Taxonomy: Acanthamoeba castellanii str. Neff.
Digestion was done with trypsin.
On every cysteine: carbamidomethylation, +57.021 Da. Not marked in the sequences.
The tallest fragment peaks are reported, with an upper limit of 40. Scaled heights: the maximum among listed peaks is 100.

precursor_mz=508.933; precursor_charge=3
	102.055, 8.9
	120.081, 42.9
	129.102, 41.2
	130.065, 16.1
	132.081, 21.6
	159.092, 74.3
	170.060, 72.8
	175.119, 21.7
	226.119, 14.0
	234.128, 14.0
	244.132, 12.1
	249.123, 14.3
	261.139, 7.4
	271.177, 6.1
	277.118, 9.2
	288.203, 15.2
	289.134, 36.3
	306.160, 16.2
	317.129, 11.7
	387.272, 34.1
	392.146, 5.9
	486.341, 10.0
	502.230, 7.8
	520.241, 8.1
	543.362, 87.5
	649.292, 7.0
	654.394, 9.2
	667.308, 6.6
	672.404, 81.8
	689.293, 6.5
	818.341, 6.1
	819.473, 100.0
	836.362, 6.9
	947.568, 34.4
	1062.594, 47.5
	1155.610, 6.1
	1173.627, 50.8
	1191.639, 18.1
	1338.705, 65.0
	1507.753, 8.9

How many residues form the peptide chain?
Length: 12 residues.

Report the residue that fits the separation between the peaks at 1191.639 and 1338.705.
Difference 147.066, in line with phenylalanine (F) (residue mass 147.068).

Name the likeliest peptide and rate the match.
WFEDKFEGVVLR (confidence 99%)

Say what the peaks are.
* 102.055 = imm(E)
* 120.081 = imm(F)
* 159.092 = imm(W)
* 175.119 = y1
* 244.132 = internal DK
* 249.123 = internal FE-CO
* 271.177 = y2-NH3
* 277.118 = internal FE
* 288.203 = y2
* 306.160 = a2
* 387.272 = y3
* 392.146 = internal FED
* 486.341 = y4
* 520.241 = internal FEDK
* 543.362 = y5
* 654.394 = y6-H2O
* 672.404 = y6
* 689.293 = b5-NH3
* 819.473 = y7
* 836.362 = b6-NH3
* 947.568 = y8
* 1062.594 = y9
* 1173.627 = y10-H2O
* 1191.639 = y10
* 1338.705 = y11

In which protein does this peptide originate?
Ribosomal L5P family Cterminus, putative (ACA1_061660, L8GZ94), residues 179 to 190.